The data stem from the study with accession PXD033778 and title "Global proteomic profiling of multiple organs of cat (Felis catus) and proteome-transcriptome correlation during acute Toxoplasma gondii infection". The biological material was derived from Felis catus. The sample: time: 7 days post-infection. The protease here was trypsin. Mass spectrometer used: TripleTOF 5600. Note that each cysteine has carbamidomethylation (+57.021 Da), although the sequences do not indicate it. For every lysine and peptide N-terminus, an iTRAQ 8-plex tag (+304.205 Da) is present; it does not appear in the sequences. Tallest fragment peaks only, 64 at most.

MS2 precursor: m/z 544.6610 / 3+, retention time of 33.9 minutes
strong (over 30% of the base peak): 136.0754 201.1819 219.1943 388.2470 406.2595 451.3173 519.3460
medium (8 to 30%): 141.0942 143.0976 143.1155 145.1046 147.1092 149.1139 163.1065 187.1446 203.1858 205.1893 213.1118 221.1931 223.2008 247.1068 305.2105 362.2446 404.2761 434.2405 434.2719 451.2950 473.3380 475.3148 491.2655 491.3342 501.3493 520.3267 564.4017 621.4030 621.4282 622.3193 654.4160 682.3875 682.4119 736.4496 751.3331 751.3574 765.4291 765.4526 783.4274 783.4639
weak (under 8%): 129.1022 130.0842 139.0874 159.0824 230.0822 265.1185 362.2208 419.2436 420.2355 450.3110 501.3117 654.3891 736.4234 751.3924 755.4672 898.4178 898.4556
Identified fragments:
136.0754 → immonium Y
305.2105 → whole tag
406.2595 → b1
451.3173 → y1
519.3460 → b2
564.4017 → y2
621.4282 → y3
654.4160 → a3
682.4119 → b3
736.4496 → y4
765.4526 → b4-H2O
783.4639 → b4
Proposed sequence: TIYTIDGLK
Estimated confidence: almost certain, 99%
Formula: C61[13C]14H126N16[15N]2O21 | Theoretical neutral mass: 1630.9755 Da | Cleavages seen: 8 of 8 | Protein match: non-specific serine/threonine protein kinase (DCLK1, A0ABI7ZA25) | Position in protein: 107-115 | Residues the ladder does not order: none